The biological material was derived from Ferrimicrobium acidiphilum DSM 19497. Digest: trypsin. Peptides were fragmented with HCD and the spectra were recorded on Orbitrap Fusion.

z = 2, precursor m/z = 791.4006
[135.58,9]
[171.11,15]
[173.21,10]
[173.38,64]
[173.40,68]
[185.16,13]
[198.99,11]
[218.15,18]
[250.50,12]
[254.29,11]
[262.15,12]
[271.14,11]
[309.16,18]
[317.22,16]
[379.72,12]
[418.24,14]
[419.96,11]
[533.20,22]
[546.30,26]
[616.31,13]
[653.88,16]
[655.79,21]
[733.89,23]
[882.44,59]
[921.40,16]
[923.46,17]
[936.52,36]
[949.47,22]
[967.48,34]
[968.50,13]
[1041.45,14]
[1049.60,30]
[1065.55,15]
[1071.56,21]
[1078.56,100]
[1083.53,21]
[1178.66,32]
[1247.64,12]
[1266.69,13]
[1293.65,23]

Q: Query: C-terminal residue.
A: Lysine (K)

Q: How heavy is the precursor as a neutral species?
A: M = (m/z − 1.00728) × 2 = 1580.787 Da.

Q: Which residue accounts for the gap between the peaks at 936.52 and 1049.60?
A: Observed difference: 113.08. Matching residue: leucine or isoleucine (L/I). Residue mass: 113.08.

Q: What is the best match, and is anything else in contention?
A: DC(+57.02)KELTTQFAAVAK
Confidence: confident, 99%
Competing matches: none

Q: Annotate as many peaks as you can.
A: 218.15 = y(2), 317.22 = y(3), 418.24 = y(8)++, 936.52 = y(9), 1049.60 = y(10), 1178.66 = y(11), 653.88 = y(12)++, 733.89 = y(13)++, 533.20 = b(4)

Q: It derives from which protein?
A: Copper-sensing transcriptional repressor CsoR (csoR, A0A0D8FYY4), residues 55 to 68.